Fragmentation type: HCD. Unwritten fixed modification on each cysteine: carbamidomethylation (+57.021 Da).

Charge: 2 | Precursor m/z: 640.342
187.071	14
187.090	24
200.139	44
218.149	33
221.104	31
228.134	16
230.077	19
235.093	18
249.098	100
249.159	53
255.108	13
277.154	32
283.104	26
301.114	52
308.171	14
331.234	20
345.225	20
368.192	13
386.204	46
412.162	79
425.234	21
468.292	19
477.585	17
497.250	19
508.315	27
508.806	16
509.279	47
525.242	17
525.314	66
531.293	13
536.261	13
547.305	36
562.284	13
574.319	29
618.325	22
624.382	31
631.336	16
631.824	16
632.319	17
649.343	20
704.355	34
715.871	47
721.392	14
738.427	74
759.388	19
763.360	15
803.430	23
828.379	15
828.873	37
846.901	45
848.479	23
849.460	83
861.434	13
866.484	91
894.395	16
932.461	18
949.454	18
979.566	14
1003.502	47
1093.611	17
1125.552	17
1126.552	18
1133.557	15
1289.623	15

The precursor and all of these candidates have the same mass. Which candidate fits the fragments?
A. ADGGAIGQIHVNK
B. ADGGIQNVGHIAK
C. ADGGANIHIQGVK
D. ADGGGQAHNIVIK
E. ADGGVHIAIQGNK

Pick B, ADGGIQNVGHIAK. Matched b and y ions per candidate: 7 for A, 13 for B, 6 for C, 6 for D and 6 for E.

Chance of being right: 99%
Ion assignments:
218.149 y2
331.234 y3
468.292 y4
525.314 y5
624.382 y6
738.427 y7
866.484 y8
979.566 y9
1093.611 y11
547.305 y11++
187.071 b2
301.114 b4
949.454 b10
200.139 y2-H2O
721.392 y7-NH3
849.460 y8-NH3
425.234 y8-NH3++
283.104 b4-H2O
631.336 p-H2O++
631.824 p-NH3++
228.134 int GGI
230.077 int DGG
308.171 int GHI